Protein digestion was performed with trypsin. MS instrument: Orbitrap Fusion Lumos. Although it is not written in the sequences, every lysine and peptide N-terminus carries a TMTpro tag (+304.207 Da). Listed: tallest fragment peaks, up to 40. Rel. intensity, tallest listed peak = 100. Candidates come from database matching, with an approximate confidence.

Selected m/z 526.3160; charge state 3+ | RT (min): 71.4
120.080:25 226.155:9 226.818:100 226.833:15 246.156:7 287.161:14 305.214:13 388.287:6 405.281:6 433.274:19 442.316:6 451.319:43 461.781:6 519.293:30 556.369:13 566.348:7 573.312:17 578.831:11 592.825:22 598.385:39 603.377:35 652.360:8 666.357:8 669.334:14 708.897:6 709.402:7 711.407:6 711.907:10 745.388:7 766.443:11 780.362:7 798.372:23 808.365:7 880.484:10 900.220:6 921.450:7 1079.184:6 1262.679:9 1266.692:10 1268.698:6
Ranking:
1. QLGYNVFK	0.99
PTMs: only the fixed ones; Molecular formula: C62[13C]14H119N13[15N]4O18; Explained intensity: 33%; Measured neutral mass: 1575.926 Da; Residues the ladder does not order: L2-G3
Labelled peaks: 120.080 [F immonium] | 305.214 [tag ion] | 405.281 [a1] | 433.274 [b1] | 451.319 [y1] | 598.385 [y2] | 603.377 [b3] | 766.443 [b4] | 880.484 [b5]